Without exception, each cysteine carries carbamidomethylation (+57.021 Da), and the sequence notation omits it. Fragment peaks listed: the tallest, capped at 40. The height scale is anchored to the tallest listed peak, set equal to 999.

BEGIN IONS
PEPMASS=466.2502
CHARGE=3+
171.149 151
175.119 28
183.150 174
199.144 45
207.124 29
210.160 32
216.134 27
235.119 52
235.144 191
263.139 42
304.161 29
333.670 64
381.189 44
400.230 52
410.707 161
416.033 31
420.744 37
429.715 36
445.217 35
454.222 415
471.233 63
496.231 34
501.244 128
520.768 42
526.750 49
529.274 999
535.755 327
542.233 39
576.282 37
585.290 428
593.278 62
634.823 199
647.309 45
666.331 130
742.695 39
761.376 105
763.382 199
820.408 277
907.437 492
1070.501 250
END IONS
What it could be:
1. KVVYSGPHPQRE [0.99]
Elemental formula: C62H97N19O18 | Precursor error: +2.1 ppm | From protein: Hyccin (Hycc1, Q6P9N1) | Measured neutral mass: 1395.729 Da
Ions assigned:
304.161  y2
529.274  y4
666.331  y5
333.670  y5^2
763.382  y6
820.408  y7
410.707  y7^2
907.437  y8
454.222  y8^2
1070.501  y9
535.755  y9^2
585.290  y10^2
634.823  y11^2
445.217  y8-18^2
526.750  y9-18^2
576.282  y10-18^2
210.160  b2-18
171.149  internal VV-28
199.144  internal VV
207.124  internal PH-28
235.119  internal PH
235.144  internal VY-28
263.139  internal VY

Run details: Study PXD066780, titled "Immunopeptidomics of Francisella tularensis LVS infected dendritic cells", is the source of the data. The workflow contained no protease digestion step. The instrument used was Q Exactive.